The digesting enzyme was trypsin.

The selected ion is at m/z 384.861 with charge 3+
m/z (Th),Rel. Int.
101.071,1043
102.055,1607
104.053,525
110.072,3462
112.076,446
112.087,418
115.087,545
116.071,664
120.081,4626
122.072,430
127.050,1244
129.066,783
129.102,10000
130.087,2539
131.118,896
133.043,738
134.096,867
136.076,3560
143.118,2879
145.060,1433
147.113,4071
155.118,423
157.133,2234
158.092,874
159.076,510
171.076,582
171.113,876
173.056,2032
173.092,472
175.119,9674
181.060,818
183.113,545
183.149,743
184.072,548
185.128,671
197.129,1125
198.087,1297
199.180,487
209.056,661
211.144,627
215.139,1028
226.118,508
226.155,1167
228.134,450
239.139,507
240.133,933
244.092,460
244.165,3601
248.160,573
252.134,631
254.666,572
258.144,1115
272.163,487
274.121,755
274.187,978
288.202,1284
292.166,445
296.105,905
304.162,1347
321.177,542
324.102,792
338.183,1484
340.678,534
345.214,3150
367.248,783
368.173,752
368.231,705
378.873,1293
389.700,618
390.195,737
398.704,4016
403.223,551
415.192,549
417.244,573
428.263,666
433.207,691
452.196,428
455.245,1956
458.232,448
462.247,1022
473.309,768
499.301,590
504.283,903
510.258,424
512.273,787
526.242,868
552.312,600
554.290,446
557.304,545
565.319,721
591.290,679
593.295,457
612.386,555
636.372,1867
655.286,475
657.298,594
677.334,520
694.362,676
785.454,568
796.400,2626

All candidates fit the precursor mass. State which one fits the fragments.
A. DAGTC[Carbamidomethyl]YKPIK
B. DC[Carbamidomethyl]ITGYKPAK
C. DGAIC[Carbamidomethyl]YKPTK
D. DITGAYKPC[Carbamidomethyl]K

(C)
b and y ions that find a matching peak: 3 for A, 1 for B, 10 for C and 2 for D.

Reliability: near certain, 99%
What each peak is:
mz,ion
116.071,y2-NH3++
129.102,y1-H2O
130.087,y1-NH3
133.043,imm. C(cam)
136.076,imm. Y
145.060,a2
147.113,y1
173.056,b2
244.092,b3
248.160,y2
345.214,y3
389.700,y6-H2O++
390.195,y6-NH3++
398.704,y6++
452.196,int. C[Carbamidomethyl]YK
455.245,y7++
473.309,y4
636.372,y5
796.400,y6